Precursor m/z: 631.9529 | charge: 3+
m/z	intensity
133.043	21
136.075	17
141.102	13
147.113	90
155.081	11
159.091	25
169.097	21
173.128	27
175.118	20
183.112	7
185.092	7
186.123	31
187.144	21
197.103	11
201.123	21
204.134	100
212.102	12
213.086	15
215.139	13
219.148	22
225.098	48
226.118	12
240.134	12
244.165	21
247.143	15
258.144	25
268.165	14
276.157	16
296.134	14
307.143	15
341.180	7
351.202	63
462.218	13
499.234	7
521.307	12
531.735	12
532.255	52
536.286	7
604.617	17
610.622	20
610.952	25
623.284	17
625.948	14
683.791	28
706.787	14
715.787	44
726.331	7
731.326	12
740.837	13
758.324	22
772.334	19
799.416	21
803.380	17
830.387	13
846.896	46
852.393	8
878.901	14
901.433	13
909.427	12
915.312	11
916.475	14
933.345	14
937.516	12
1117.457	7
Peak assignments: 204.134 is y2, 147.113 is y1, 351.202 is y3, 225.098 is b2, 846.896 is y16-CH4SO²⁺, 715.787 is b13²⁺, 186.123 is y2-H2O, 159.091 is Imm-W, 610.952 is prec-CH4SO³⁺ iso1, 133.043 is Imm-C(cam), 610.622 is prec-CH4SO³⁺, 772.334 is b14²⁺, 878.901 is y16²⁺, 625.948 is prec-H2O³⁺, 706.787 is b13-H2O²⁺, 521.307 is y5, 909.427 is y9, 197.103 is a2
Proposed sequence: HSM[+15.9949]VDRGWGNGC[+57.0215]GLFGK (95%)
Mods: oxidation on M3 and carbamidomethylation on C12
Error: -2.2 ppm
Backbone bonds with an ion: 8 of 16
Observed mass: 1892.837 Da
Stretches of unproven order: M3-W8, G9-C12

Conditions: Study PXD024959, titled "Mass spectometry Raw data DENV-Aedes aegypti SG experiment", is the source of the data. Species in the dataset: Aedes aegypti and Dengue virus. The peptides come from proteins digested with trypsin.